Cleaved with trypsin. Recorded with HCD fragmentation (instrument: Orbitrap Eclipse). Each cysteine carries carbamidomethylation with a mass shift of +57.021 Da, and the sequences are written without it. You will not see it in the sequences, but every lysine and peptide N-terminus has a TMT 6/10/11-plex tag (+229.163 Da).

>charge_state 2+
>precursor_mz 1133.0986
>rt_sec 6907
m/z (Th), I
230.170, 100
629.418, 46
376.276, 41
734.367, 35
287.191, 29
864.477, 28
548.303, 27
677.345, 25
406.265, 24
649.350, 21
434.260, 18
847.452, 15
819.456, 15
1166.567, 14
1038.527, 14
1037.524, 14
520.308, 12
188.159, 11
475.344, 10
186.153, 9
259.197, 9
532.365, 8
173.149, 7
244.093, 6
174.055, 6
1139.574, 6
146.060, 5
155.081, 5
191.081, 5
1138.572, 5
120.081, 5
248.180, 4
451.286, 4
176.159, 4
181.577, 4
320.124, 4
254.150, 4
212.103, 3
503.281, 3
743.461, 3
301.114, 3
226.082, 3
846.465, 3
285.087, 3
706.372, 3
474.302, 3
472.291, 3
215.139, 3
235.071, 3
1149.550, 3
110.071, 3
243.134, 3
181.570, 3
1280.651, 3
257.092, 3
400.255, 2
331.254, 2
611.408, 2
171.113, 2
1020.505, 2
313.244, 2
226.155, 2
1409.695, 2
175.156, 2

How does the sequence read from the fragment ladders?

For the precursor at m/z 1133.0986 in charge state 2+, the neutral mass is 2264.183 Da.

With water plus a proton (19.018) as the starting point, the y ladder from the C-terminus reads:
y1 376.276: +357.258 = K(+229.16)
y2 475.344: +99.068 = V
y3 532.365: +57.021 = G
y4 629.418: +97.053 = P
y5 743.461: +114.043 = N
From the final y ion to the whole peptide (MH+): 1521.73 = residues left unassigned

Reading from the N-terminal end, the b series starts at a proton (1.007):
b1 287.191: +286.184 = G with the terminal +229.16
b2 434.260: +147.069 = F
b3 548.303: +114.043 = N
b4 677.345: +129.042 = E
b5 734.367: +57.022 = G
b6 847.452: +113.085 = L/I
b7 1037.524: +190.072 = W(+3.99)
b8 1166.567: +129.043 = E

Given the precursor mass, the b ion at 1166.567 and the y ion at 743.461 break bonds that are 356.17 apart: residues left unassigned

These steps get as far as GFNEGLW(kyn)E{356.17}NPGVK, leaving the gaps open. I and L are not distinguished.

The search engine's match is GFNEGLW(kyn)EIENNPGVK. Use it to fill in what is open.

356.17: IEN, 356.170 by calculation
Whole peptide: calculated 2264.184 Da, measured 2264.183.

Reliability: 90%
Peak annotations:
mz,ion
120.081,imm F
155.081,internal PG
171.113,internal GL
212.103,internal NP
215.139,internal EI-CO
226.082,internal NE-H2O
230.170,cleaved tag
243.134,internal EI
244.093,internal NE
254.150,internal PGV
259.197,a1+
287.191,b1+
301.114,internal NEG
320.124,internal W(kyn)E
376.276,y1+
406.265,a2+
434.260,b2+
475.344,y2+
520.308,a3+
532.365,y3+
548.303,b3+
611.408,y4-H2O+
629.418,y4+
649.350,a4+
677.345,b4+
706.372,a5+
734.367,b5+
743.461,y5+
819.456,a6+
847.452,b6+
1020.505,b7-NH3+
1037.524,b7+
1038.527,b7+ M+1
1138.572,a8+
1139.574,a8+ M+1
1149.550,b8-NH3+
1166.567,b8+